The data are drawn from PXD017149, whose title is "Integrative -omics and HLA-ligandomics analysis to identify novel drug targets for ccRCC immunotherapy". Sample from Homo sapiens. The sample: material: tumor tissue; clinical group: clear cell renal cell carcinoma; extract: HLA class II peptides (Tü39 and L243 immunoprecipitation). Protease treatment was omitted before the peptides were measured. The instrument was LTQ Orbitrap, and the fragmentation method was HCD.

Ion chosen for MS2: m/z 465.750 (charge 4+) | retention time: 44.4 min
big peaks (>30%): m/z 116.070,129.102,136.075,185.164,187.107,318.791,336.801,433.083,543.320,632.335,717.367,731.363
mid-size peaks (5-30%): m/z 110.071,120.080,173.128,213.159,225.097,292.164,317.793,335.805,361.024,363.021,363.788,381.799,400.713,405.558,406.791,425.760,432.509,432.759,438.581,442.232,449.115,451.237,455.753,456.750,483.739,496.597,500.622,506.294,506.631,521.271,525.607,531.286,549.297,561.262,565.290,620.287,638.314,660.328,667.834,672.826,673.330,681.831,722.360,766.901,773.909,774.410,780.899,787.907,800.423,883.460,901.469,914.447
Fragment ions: y2 (187.11), b2 (213.16), b6 (800.42), b6++ (400.71), b7 (901.47), b7++ (451.24), b12+++ (496.60), b13++ (787.91), b13+++ (525.61), b7-H2O (883.46), b7-H2O++ (442.23), b9-H2O++ (549.30), a2 (185.16), imm(H) (110.07), imm(Y) (136.08)
Leading candidate: IVHRYMTITSERSVPA 0.90
Calculated monoisotopic mass: 1858.9724 Da
Protein: EGF-containing fibulin-like extracellular matrix protein 2 (EFEMP2, O95967)
Precursor neutral mass: 1858.971 Da
Stretches of unproven order: I1-V2, H3-M6, I8-R12, P15-A16